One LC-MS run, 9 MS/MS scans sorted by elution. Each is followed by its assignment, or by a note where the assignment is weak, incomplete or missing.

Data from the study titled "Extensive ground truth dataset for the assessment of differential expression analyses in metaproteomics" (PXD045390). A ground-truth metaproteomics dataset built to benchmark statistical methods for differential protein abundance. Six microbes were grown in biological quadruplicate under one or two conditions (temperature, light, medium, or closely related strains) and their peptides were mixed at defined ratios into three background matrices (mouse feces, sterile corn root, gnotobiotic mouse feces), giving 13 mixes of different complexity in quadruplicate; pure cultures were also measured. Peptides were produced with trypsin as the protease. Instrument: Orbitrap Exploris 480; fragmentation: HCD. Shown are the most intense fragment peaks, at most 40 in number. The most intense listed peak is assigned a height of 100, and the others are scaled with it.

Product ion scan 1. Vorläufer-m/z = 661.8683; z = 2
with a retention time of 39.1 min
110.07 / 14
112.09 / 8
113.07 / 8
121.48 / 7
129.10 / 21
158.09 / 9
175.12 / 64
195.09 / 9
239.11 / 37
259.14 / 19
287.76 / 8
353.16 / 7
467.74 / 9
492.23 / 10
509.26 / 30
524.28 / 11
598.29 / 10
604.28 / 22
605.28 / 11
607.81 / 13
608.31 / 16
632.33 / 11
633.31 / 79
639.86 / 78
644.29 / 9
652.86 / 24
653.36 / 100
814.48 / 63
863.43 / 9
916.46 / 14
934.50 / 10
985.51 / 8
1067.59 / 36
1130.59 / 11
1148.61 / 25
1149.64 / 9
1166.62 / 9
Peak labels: 110.07: imm H | 112.09: imm R-NH3 | 158.09: y1-NH3 | 175.12: y1 | 239.11: b2 | 259.14: y2-NH3 | 353.16: b3 | 467.74: b9 2+ | 492.23: b4-NH3 | 509.26: b4 | 524.28: b10 2+ | 652.86: parent-H2O 2+ | 653.36: parent-NH3 2+ | 814.48: y8 | 916.46: b9-H2O | 934.50: b9 | 1067.59: y10-NH3 | 1130.59: b11-H2O | 1148.61: b11
Proposed peptide: THNRPSGLALTR
Chance of being right: 99%
Alternatives: -
Theoretical neutral mass: 1321.7215 Da
Precursor neutral mass: 1321.722 Da
Stretches of unproven order: T1-H2, P5-A9

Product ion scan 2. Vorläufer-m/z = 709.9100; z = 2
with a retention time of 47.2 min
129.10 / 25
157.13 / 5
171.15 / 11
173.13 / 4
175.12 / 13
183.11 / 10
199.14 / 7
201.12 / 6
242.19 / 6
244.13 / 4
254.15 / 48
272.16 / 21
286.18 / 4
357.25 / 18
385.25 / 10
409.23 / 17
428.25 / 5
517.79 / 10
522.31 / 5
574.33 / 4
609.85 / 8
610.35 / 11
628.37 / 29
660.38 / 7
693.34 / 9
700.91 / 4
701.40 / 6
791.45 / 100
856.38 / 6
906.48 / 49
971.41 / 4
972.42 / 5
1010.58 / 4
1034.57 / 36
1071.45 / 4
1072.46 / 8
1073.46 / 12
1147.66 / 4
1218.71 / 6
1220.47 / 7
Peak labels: 173.13: a2 | 175.12: y1 | 183.11: b2-H2O | 201.12: b2 | 242.19: internal-IK | 244.13: internal-KD | 254.15: b3-H2O | 272.16: b3 | 286.18: internal-TAI | 357.25: a4 | 385.25: b4 | 409.23: y3 | 428.25: internal-AIKD | 517.79: y9 2+ | 522.31: y4 | 574.33: y10 2+ | 609.85: y11 2+ | 610.35: b6-H2O | 628.37: b6 | 660.38: y12 2+ | 700.91: parent-H2O 2+ | 701.40: parent-H2O 2+ 13C | 791.45: y7 | 906.48: y8 | 1010.58: b10 | 1034.57: y9 | 1147.66: y10
Proposed peptide: VTAIKDPATLPHR
Chance of being right: 99%
Alternatives: -
Theoretical neutral mass: 1417.8041 Da
Precursor neutral mass: 1417.805 Da
Stretches of unproven order: P7-T9, P11-H12

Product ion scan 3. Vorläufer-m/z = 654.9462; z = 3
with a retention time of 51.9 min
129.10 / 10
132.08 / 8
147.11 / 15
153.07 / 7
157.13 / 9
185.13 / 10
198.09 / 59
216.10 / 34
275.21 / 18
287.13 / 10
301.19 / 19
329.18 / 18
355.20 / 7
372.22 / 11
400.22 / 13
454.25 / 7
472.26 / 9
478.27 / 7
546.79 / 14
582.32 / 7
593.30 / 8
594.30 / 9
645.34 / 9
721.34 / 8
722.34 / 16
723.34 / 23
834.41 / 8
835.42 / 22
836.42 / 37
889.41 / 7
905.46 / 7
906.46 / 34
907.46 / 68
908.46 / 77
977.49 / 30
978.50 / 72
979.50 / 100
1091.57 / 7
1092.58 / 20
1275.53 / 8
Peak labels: 889.41: y8 | 1275.53: y11
Proposed peptide: NC[Carbamidomethyl]DGKIPEC[Carbamidomethyl]GALNDEDR
Chance of being right: 60%
Alternatives: -
Precursor neutral mass: 1961.817 Da

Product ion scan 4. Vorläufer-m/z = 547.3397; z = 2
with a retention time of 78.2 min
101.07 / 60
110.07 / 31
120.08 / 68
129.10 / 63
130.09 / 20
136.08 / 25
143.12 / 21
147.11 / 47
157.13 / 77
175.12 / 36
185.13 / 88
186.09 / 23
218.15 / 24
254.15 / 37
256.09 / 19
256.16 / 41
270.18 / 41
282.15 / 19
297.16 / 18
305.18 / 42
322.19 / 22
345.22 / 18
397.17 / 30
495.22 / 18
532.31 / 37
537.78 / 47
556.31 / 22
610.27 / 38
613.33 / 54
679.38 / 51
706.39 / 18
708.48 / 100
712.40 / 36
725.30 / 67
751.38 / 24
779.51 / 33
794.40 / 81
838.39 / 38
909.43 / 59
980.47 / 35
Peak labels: 101.07: imm Q | 175.12: y1 | 297.16: b3-H2O | 708.48: y6 | 779.51: y7
Proposed peptide: VSQAPLILPR
Chance of being right: 90%
Alternatives: -
Theoretical neutral mass: 1092.6655 Da
Precursor neutral mass: 1092.665 Da
Stretches of unproven order: V1-Q3, P5-P9
Apparently also in the isolation window: QGIDFNLSAK (2+, m/z 546.79): 147.11: y1 | 186.09: b2 | 218.15: y2 | 305.18: y3 | 532.31: y5 | 679.38: y6 | 794.40: y7

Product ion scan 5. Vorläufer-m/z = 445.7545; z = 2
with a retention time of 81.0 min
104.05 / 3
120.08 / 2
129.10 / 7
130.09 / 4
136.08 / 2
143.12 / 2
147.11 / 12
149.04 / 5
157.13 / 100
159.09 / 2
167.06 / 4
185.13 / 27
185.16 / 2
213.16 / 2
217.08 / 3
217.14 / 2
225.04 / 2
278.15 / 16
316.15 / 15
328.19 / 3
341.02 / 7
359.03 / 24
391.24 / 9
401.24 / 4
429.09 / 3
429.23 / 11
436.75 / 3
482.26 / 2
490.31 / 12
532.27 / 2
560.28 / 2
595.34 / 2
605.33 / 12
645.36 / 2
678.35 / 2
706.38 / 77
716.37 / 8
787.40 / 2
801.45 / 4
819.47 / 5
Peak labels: 104.05: imm M | 129.10: y1-H2O | 130.09: y1-NH3 | 147.11: y1 | 157.13: a2 | 185.13: b2 | 185.16: internal-VL-CO | 213.16: internal-VL | 217.08: internal-TD | 278.15: y2 | 316.15: internal-TDV | 328.19: internal-DVL | 391.24: y3 | 429.23: internal-LTDV | 436.75: parent-H2O 2+ | 482.26: b5-H2O | 490.31: y4 | 595.34: b6-H2O | 605.33: y5 | 706.38: y6 | 801.45: y7-H2O | 819.47: y7
Proposed peptide: ALTDVLMK
Chance of being right: 99%
Alternatives: -
Theoretical neutral mass: 889.4943 Da
Precursor neutral mass: 889.494 Da
Stretches of unproven order: none

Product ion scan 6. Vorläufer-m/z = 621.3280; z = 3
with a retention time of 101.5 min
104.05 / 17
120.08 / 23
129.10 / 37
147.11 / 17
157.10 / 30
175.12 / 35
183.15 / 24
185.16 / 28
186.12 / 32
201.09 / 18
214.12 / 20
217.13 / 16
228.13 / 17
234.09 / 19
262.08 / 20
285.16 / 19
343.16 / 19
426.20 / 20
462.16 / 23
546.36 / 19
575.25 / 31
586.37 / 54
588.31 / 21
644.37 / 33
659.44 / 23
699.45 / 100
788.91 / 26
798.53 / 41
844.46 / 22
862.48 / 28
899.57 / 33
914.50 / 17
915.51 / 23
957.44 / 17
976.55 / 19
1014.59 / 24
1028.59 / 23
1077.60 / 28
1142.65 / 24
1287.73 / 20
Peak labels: 104.05: imm M | 129.10: y1-H2O | 147.11: y1 | 234.09: a2 | 262.08: b2 | 462.16: b4 | 546.36: y5 | 575.25: b5 | 644.37: y12 2+ | 659.44: y6 | 976.55: y9 | 1077.60: y10 | 1287.73: y12
Proposed peptide: C[Carbamidomethyl]TAEIPLTDAMIASLKK
Chance of being right: 99%
Alternatives: -
Theoretical neutral mass: 1860.9689 Da
Precursor neutral mass: 1860.962 Da
Stretches of unproven order: C1-T2, A3-E4, P6-L7, D9-M11, A13-K16
Apparently also in the isolation window: VGADTVLAQIVR (2+, m/z 621.36): 157.10: b2 | 175.12: y1 | 228.13: b3 | 343.16: b4 | 586.37: y5 | 699.45: y6 | 899.57: y8 | 1014.59: y9 | 1142.65: y11

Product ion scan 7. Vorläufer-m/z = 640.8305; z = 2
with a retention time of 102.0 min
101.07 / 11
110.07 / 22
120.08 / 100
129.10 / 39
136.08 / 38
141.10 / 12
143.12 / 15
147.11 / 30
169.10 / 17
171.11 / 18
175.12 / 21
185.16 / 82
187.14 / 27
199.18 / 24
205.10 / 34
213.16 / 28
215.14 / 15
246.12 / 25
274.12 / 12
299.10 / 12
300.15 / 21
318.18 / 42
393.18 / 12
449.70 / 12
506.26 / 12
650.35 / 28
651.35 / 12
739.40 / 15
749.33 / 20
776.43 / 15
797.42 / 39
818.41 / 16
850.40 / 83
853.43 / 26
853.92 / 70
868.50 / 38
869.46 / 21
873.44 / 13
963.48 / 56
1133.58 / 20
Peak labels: 120.08: imm F | 129.10: y1-H2O | 147.11: y1 | 205.10: b2 | 318.18: b3 | 393.18: y3 | 506.26: y4 | 850.40: y7 | 963.48: y8 | 1133.58: y10
Proposed peptide: FGLLTNELMDK
Chance of being right: 99%
Alternatives: -
Theoretical neutral mass: 1279.6482 Da
Precursor neutral mass: 1279.646 Da
Stretches of unproven order: T5-E7, M9-D10

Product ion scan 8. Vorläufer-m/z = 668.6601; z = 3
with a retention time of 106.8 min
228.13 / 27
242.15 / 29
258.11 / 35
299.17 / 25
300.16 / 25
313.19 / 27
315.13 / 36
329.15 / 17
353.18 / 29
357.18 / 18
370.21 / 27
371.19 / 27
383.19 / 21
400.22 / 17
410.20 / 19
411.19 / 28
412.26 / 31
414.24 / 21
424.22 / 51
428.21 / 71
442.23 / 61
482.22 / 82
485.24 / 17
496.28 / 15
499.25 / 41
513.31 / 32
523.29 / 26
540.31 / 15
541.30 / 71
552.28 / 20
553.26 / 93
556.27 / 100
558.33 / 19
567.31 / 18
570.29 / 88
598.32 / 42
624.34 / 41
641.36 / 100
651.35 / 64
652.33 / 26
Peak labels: 513.31: y5-H2O | 552.28: y10 2+
Proposed peptide: LETEVTDLEEQADALTAR
Chance of being right: 60%
Alternatives: -
Precursor neutral mass: 2002.958 Da

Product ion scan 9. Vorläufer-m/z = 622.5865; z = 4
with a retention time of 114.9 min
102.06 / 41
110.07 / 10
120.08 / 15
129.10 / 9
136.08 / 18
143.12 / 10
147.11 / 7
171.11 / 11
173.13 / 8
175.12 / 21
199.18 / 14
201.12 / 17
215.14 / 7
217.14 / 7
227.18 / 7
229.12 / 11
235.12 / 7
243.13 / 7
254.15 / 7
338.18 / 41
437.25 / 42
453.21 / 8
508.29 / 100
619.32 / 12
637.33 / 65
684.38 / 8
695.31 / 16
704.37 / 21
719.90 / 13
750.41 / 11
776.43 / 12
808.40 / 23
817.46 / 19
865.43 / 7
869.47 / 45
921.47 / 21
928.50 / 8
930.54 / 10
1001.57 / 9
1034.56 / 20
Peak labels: 102.06: imm E | 110.07: imm H | 136.08: imm Y | 143.12: internal-VA-CO | 171.11: internal-VA | 175.12: y1 | 199.18: internal-LI-CO | 201.12: internal-DL-CO | 215.14: internal-LE-CO | 227.18: internal-LI | 229.12: internal-DL | 235.12: internal-PH | 243.13: internal-LE | 338.18: y2 | 437.25: y3 | 453.21: b4 | 508.29: y4 | 619.32: y5-H2O | 637.33: y5 | 684.38: b12 2+ | 695.31: b6 | 719.90: b13 2+ | 750.41: y6 | 776.43: b14 2+ | 808.40: b7 | 865.43: y7 | 869.47: b16 2+ | 921.47: b8 | 1034.56: b9
Proposed peptide: VSHEQNLILPHVALADLEAVYR
Chance of being right: 99%
Alternatives: -
Theoretical neutral mass: 2486.3282 Da
Precursor neutral mass: 2486.317 Da
Stretches of unproven order: V1-E4, Q5-N6, P10-V12